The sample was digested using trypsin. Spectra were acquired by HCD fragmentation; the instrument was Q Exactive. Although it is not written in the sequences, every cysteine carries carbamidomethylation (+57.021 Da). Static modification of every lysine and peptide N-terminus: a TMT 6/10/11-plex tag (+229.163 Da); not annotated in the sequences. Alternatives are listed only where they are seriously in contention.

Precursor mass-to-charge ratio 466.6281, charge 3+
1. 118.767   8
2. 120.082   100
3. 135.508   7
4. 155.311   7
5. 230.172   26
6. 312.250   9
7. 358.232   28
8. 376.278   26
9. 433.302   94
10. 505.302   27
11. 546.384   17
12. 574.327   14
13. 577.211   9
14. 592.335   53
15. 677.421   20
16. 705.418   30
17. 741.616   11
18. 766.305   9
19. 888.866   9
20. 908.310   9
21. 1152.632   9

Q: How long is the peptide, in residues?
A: Number of residues: 8.

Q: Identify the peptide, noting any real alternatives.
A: QFSLFLGK
ID confidence: 99%

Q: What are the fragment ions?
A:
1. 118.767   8 unassigned
2. 120.082   100 imm F
3. 135.508   7 unassigned
4. 155.311   7 unassigned
5. 230.172   26 whole tag
6. 312.250   9 unassigned
7. 358.232   28 b_1
8. 376.278   26 y_1
9. 433.302   94 y_2
10. 505.302   27 b_2
11. 546.384   17 y_3
12. 574.327   14 b_3-H2O
13. 577.211   9 unassigned
14. 592.335   53 b_3
15. 677.421   20 a_4
16. 705.418   30 b_4
17. 741.616   11 unassigned
18. 766.305   9 unassigned
19. 888.866   9 unassigned
20. 908.310   9 unassigned
21. 1152.632   9 unassigned

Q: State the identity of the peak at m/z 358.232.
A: Ion b_1 is the peak at m/z 358.232: the first residue (Q), charge 1+.

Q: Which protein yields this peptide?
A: Glutathione S-transferase Mu 5 (Gstm5, P48774, Mus musculus), residues 140 to 147.

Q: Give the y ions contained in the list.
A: y1, y2 and y3.